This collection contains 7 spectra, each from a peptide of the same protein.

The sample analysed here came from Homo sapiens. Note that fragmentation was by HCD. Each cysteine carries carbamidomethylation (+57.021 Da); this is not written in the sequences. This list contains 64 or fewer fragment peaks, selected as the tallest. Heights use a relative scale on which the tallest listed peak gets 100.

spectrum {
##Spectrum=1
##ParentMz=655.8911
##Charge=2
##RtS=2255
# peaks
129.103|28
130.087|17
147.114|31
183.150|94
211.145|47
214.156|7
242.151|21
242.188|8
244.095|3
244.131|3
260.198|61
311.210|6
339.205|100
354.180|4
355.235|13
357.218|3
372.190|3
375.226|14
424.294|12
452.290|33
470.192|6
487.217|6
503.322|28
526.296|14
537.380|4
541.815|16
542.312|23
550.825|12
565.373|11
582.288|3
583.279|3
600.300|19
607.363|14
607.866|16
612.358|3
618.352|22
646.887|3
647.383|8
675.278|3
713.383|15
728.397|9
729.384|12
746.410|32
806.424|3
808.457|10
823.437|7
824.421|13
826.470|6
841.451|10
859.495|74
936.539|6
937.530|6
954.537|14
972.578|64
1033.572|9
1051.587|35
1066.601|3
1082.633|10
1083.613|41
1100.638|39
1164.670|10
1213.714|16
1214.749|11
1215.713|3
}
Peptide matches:
1. PLQLLQDKDLK (very strong, 99%)
Identified fragments: 129.10 = y_1-H2O | 130.09 = y_1-NH3 | 147.11 = y_1 | 183.15 = a_2 | 211.15 = b_2 | 214.16 = LQ-CO internal | 242.15 = LQ internal | 242.19 = y_2-H2O | 244.10 = QD internal | 244.13 = DK internal | 260.20 = y_2 | 311.21 = a_3 | 339.21 = b_3 | 355.24 = LQL internal | 357.22 = y_3-H2O | 372.19 = QDK internal | 375.23 = y_3 | 424.29 = a_4 | 452.29 = b_4 | 487.22 = QDKD internal | 503.32 = y_4 | 526.30 = b_9++ | 537.38 = a_5 | 541.82 = y_9-H2O++ | 542.31 = y_9-NH3++ | 550.83 = y_9++ | 565.37 = b_5 | 607.36 = y_10++ | 607.87 = y_10++ 13C | 618.35 = y_5 | 646.89 = precursor-H2O++ | 647.38 = precursor-NH3++ | 728.40 = y_6-H2O | 729.38 = y_6-NH3 | 746.41 = y_6 | 808.46 = b_7 | 859.50 = y_7 | 972.58 = y_8 | 1033.57 = b_9-H2O | 1051.59 = b_9 | 1082.63 = y_9-H2O | 1083.61 = y_9-NH3 | 1100.64 = y_9 | 1164.67 = b_10 | 1213.71 = y_10

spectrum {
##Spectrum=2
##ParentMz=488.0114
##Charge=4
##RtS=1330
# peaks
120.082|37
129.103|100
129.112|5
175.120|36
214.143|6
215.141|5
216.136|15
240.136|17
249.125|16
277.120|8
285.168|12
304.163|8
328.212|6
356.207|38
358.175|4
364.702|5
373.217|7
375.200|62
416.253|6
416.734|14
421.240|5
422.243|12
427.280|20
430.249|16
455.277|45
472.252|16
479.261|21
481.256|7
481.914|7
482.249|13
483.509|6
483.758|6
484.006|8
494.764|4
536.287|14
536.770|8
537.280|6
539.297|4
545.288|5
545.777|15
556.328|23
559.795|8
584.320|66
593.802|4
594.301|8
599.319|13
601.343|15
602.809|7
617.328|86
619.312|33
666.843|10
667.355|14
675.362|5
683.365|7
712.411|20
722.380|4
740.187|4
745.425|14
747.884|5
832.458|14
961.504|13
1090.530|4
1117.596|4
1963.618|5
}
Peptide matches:
1. RQAVEKFEESKELAER (very strong, 99%)
Identified fragments: 120.08 = F immonium | 129.11 = a_1 | 175.12 = y_1 | 216.14 = SK internal | 249.13 = FE-CO internal | 277.12 = FE internal | 285.17 = b_2 | 304.16 = y_2 | 328.21 = a_3 | 356.21 = b_3 | 358.18 = y_3-NH3 | 364.70 = y_6-NH3++ | 373.22 = y_6++ | 375.20 = y_3 | 416.73 = y_7++ | 421.24 = b_7-H2O++ | 427.28 = a_4 | 430.25 = b_7++ | 455.28 = b_4 | 472.25 = y_8-H2O++ | 481.26 = y_8++ | 483.51 = precursor-H2O++++ | 483.76 = precursor-NH3++++ | 484.01 = precursor-NH3++++ 13C | 494.76 = b_8++ | 536.77 = y_9-H2O++ | 545.78 = y_9++ | 556.33 = a_5 | 584.32 = b_5 | 593.80 = b_10-H2O++ | 594.30 = b_10-NH3++ | 599.32 = y_5-H2O | 602.81 = b_10++ | 617.33 = y_5 | 619.31 = y_10++ | 666.84 = b_11++ | 683.37 = y_11++ | 712.41 = b_6 | 722.38 = b_12-H2O++ | 745.43 = y_6 | 747.88 = y_12++ | 832.46 = y_7 | 961.50 = y_8 | 1090.53 = y_9

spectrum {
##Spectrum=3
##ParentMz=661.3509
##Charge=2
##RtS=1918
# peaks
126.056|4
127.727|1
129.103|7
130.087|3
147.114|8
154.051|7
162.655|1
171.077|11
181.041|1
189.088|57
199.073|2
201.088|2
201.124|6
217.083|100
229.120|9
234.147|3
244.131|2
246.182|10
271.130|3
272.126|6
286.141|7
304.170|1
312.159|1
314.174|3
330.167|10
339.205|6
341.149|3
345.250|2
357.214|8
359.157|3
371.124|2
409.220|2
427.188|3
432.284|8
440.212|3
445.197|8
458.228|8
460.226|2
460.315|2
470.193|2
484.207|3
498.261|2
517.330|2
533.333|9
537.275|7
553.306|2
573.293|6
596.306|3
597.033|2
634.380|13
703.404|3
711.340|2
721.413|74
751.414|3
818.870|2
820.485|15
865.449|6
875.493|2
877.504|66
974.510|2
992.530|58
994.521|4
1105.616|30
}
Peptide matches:
1. SELN(+0.98)GVSTTSVVK (very strong, 99%)
Identified fragments: 129.10 = y_1-H2O | 130.09 = y_1-NH3 | 147.11 = y_1 | 189.09 = a_2 | 199.07 = b_2-H2O | 201.12 = LN(+0.98)-CO internal | 217.08 = b_2 | 229.12 = LN(+0.98) internal | 244.13 = GVS internal | 246.18 = y_2 | 272.13 = N(+0.98)GV internal | 286.14 = LN(+0.98)G internal | 312.16 = b_3-H2O | 330.17 = b_3 | 345.25 = y_3 | 359.16 = N(+0.98)GVS internal | 427.19 = b_4-H2O | 432.28 = y_4 | 445.20 = b_4 | 484.21 = b_5-H2O | 533.33 = y_5 | 553.31 = y_11++ | 634.38 = y_6 | 703.40 = y_7-H2O | 721.41 = y_7 | 820.49 = y_8 | 877.50 = y_9 | 992.53 = y_10 | 1105.62 = y_11

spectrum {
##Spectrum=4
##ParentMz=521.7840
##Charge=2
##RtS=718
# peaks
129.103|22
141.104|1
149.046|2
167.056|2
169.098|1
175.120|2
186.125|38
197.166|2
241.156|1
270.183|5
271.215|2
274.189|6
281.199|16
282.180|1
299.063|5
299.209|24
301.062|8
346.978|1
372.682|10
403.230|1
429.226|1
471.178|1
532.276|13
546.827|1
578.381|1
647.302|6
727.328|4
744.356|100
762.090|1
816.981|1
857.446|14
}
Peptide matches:
1. GKIPDEEVR (very strong, 99%)
Identified fragments: 169.10 = b_2-NH3 | 175.12 = y_1 | 186.13 = b_2 | 271.22 = a_3 | 274.19 = y_2 | 281.20 = b_3-H2O | 282.18 = b_3-NH3 | 299.21 = b_3 | 372.68 = y_6++ | 403.23 = y_3 | 429.23 = y_7++ | 471.18 = PDEE internal | 532.28 = y_4 | 647.30 = y_5 | 727.33 = y_6-NH3 | 744.36 = y_6 | 857.45 = y_7

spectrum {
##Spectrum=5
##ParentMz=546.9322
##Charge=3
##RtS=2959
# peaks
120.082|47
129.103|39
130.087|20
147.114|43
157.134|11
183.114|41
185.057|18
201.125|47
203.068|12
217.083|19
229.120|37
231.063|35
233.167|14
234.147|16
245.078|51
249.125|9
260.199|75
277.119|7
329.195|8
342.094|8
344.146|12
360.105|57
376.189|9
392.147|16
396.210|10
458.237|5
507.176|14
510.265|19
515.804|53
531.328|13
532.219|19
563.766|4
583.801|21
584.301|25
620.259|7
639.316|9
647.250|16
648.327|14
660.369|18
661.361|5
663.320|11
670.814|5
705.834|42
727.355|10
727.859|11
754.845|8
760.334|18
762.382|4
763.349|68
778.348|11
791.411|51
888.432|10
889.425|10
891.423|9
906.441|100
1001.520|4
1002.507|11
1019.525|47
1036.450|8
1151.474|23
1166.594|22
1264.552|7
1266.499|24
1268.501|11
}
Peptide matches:
1. LDDEFLDMERKID (very strong, 99%)
Identified fragments: 120.08 = F immonium | 201.13 = a_2 | 203.07 = DD-CO internal | 217.08 = DE-CO internal | 229.12 = b_2 | 231.06 = DD internal | 245.08 = DE internal | 249.13 = EF-CO internal | 277.12 = EF internal | 342.09 = DDE-H2O internal | 344.15 = b_3 | 360.11 = DDE internal | 376.19 = FLD internal | 392.15 = DEF internal | 396.21 = y_6++ | 507.18 = DDEF internal | 510.27 = y_8++ | 531.33 = y_4 | 532.22 = DMER internal | 583.80 = y_9++ | 584.30 = y_9++ 13C | 620.26 = b_5 | 639.32 = y_10-H2O++ | 648.33 = y_10++ | 660.37 = y_5 | 705.83 = y_11++ | 763.35 = y_12++ | 791.41 = y_6 | 888.43 = y_7-H2O | 906.44 = y_7 | 1001.52 = y_8-H2O | 1019.53 = y_8 | 1166.59 = y_9 | 1264.55 = b_10

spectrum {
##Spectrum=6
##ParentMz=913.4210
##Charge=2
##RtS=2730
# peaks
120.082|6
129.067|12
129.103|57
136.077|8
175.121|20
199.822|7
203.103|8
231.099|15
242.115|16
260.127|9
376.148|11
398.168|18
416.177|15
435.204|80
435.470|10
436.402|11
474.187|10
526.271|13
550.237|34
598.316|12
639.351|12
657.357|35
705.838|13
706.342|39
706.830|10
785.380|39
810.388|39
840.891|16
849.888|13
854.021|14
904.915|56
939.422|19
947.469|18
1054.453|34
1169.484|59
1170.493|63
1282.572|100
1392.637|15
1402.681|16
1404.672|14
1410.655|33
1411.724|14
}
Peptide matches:
1. GAEGTKLDDEFLDMER (very strong, 99%)
Identified fragments: 120.08 = F immonium | 129.07 = b_2 | 175.12 = y_1 | 398.17 = b_5-H2O | 416.18 = b_5 | 435.20 = y_3 | 526.27 = b_6-H2O | 550.24 = y_4 | 639.35 = b_7-H2O | 657.36 = b_7 | 705.84 = y_11++ | 810.39 = y_6 | 840.89 = y_14-NH3++ | 904.92 = precursor-NH3++ | 939.42 = y_7 | 1054.45 = y_8 | 1169.48 = y_9 | 1170.49 = y_9 13C | 1282.57 = y_10 | 1392.64 = y_11-H2O | 1410.66 = y_11

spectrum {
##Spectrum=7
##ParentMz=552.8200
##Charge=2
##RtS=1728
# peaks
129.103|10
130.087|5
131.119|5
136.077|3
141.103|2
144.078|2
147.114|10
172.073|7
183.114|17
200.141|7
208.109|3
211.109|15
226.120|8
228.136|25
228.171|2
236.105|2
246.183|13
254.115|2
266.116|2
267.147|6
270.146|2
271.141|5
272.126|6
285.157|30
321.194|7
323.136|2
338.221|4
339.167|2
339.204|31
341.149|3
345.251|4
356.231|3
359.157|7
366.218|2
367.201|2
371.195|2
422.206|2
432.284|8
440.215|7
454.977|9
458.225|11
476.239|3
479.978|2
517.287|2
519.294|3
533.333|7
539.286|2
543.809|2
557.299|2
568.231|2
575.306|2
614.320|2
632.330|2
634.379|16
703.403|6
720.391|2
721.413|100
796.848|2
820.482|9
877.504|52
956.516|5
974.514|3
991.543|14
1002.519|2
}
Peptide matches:
1. LNGVSTTSVVK (very strong, 99%)
Identified fragments: 129.10 = y_1-H2O | 130.09 = y_1-NH3 | 144.08 = NG-CO internal | 147.11 = y_1 | 172.07 = NG internal | 200.14 = a_2 | 211.11 = b_2-NH3 | 228.14 = b_2 | 228.17 = y_2-H2O | 246.18 = y_2 | 267.15 = b_3-H2O | 271.14 = NGV internal | 285.16 = b_3 | 345.25 = y_3 | 366.22 = b_4-H2O | 367.20 = b_4-NH3 | 432.28 = y_4 | 533.33 = y_5 | 543.81 = precursor-H2O++ | 634.38 = y_6 | 703.40 = y_7-H2O | 721.41 = y_7 | 820.48 = y_8 | 877.50 = y_9 | 974.51 = y_10-NH3 | 991.54 = y_10

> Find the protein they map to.
Endophilin-A3 (SH3GL3, Q99963).

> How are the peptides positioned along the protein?
GAEGTKLDDEFLDMER (23-38), LDDEFLDMERKID (29-41), PLQLLQDKDLK (142-152), GKIPDEEVR (176-184), RQAVEKFEESKELAER (184-199), SELNGVSTTSVVK (265-277), LNGVSTTSVVK (267-277).

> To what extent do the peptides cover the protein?
Sequence coverage: 67/347 residues, 19%.